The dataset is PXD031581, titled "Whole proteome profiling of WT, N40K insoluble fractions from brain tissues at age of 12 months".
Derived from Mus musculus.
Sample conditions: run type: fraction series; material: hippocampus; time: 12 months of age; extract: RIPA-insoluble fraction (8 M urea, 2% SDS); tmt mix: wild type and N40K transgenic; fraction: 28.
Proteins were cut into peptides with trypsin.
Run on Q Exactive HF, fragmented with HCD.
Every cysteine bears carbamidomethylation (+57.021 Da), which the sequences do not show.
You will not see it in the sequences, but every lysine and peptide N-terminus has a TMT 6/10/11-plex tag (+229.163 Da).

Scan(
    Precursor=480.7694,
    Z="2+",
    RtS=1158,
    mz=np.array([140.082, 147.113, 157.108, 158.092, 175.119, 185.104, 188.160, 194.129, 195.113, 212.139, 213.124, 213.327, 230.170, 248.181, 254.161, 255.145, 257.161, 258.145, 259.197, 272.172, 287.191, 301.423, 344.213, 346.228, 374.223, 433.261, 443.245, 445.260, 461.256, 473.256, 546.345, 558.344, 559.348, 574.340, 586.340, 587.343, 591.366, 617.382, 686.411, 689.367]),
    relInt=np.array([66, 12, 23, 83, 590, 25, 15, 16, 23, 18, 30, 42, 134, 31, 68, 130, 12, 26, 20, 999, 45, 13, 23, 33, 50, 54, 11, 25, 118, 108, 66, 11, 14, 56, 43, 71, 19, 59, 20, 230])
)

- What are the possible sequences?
  #1 GSSLDPR [secure]

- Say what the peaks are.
  175.12 [y1], 272.17 [y2], 287.19 [b1], 374.22 [b2], 461.26 [b3], 574.34 [b4], 689.37 [b5], 157.11 [y1-H2O], 158.09 [y1-NH3], 254.16 [y2-H2O], 255.15 [y2-NH3], 443.25 [b3-H2O], 259.20 [a1], 346.23 [a2], 433.26 [a3], 546.35 [a4], 230.17 [tag ion]